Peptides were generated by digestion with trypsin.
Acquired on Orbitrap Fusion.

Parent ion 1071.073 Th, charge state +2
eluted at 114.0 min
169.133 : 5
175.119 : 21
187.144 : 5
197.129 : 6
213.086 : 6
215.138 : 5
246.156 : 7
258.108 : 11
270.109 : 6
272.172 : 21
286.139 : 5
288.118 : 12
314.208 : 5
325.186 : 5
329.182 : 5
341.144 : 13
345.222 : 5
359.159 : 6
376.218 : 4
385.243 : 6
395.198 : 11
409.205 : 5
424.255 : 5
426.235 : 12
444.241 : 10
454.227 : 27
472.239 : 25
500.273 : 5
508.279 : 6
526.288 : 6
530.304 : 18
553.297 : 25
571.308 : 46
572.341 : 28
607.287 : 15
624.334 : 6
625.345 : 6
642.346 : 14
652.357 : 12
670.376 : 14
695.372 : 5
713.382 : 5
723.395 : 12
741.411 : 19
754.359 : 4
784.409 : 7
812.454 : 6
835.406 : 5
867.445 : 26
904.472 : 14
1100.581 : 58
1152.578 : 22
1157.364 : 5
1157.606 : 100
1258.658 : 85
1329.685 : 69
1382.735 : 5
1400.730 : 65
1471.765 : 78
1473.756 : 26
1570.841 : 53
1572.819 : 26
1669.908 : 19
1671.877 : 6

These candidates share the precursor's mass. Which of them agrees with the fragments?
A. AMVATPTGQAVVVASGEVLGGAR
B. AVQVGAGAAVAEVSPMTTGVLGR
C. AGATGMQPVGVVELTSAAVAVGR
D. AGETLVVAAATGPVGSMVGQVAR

AGETLVVAAATGPVGSMVGQVAR, choice D. Match counts for b and y ions: 5 for A, 2 for B, 2 for C and 20 for D.

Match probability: 0.99
Annotation: 169.133 (internal PV-CO), 175.119 (y1), 187.144 (internal TL-CO), 197.129 (internal PV), 215.138 (internal TL), 246.156 (y2), 258.108 (b3), 270.109 (internal GET-H2O), 288.118 (internal GET), 314.208 (internal TLV), 341.144 (b4-H2O), 345.222 (y3), 359.159 (b4), 454.227 (b5-H2O), 472.239 (b5), 530.304 (y5), 553.297 (b6-H2O), 571.308 (b6), 652.357 (b7-H2O), 670.376 (b7), 723.395 (b8-H2O), 741.411 (b8), 812.454 (b9), 904.472 (y9), 1100.581 (y11), 1157.606 (y12), 1258.658 (y13), 1329.685 (y14), 1382.735 (y15-H2O), 1400.730 (y15), 1471.765 (y16), 1570.841 (y17), 1669.908 (y18)